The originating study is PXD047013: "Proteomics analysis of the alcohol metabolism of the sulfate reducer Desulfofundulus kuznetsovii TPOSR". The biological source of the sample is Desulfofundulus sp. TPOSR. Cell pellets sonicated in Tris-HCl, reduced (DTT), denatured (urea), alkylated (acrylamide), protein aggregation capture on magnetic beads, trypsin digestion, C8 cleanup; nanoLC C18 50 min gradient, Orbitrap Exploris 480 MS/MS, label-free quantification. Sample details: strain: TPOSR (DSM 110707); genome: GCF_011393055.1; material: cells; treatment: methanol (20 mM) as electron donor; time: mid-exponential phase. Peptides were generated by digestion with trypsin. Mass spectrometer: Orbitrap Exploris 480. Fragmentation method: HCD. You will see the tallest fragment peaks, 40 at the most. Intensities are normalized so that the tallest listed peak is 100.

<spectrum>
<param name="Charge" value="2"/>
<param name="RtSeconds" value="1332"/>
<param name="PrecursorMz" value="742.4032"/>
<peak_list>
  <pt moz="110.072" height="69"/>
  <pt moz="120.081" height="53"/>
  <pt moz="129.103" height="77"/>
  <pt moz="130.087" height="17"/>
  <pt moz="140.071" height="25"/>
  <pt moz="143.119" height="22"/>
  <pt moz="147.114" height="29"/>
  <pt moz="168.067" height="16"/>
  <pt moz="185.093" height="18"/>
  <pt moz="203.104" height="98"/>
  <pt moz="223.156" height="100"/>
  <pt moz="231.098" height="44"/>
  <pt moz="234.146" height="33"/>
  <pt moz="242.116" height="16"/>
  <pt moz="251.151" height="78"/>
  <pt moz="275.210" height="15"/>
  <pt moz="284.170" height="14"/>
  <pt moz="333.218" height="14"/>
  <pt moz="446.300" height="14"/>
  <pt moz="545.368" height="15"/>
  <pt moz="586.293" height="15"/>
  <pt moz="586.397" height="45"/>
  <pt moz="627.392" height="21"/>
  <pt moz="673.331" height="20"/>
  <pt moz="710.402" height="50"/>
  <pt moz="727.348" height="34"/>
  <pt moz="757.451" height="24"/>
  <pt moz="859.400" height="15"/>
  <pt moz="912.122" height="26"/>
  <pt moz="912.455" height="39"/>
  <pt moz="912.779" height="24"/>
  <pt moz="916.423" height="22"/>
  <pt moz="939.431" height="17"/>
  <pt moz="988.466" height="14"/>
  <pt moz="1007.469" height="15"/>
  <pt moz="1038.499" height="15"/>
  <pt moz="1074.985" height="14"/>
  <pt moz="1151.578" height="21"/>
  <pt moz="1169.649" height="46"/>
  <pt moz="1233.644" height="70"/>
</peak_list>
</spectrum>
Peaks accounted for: 147.11 -> y1 +K | 234.15 -> y2 +S | 333.22 -> y3 +V | 446.30 -> y4 +L | 545.37 -> y5 +V | 757.45 -> y7 +PD | 1233.64 -> y11 | 251.15 -> b2 +HI | 727.35 -> b6 | 939.43 -> b8 +PD | 1038.50 -> b9 +V | 1151.58 -> b10 +L | 129.10 -> y1-H2O | 130.09 -> y1-NH3 | 1169.65 -> y11-CH4SO | 223.16 -> a2 | 710.40 -> parent-CH4SO(2+) | 110.07 -> imm H
Proposed peptide: HISEIM(ox)PDVLVSK (prob. 90%)
Modifications: oxidation on M6; Formula: C65H110N16O21S; Cleavages seen: 7 of 12; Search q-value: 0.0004; Protein match: Flavorubredoxin (SAMN02745219_01640, A0A1M6G5M6); Order not fixed by the main ion series: H1-I2, S3-M6, P7-D8